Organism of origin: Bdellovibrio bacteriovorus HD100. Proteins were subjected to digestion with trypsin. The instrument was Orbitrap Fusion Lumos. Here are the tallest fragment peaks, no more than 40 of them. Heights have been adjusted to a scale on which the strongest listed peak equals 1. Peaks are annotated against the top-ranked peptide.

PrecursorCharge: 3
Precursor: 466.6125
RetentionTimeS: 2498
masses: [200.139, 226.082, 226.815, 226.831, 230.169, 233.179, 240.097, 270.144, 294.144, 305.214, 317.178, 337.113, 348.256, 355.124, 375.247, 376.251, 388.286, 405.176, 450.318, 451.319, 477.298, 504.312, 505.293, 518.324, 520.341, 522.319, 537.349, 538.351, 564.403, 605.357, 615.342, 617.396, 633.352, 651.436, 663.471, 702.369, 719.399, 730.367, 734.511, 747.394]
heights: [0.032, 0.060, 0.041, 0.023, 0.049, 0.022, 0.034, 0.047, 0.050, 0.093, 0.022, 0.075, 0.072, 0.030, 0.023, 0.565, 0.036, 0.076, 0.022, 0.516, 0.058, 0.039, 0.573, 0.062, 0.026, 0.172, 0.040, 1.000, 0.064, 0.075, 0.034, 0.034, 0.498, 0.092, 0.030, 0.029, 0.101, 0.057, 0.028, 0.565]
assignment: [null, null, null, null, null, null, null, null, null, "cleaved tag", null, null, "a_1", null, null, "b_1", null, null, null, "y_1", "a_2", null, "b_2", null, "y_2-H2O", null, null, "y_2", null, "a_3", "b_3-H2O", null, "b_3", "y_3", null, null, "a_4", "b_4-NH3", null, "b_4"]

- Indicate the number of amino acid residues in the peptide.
  7 residues.

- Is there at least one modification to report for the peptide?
  Modified: yes (a TMTpro tag on the N-terminus and a TMTpro tag on K7).

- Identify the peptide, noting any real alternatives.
  [+304.2071]-AEQNLSK[+304.2071] [very high, 99%]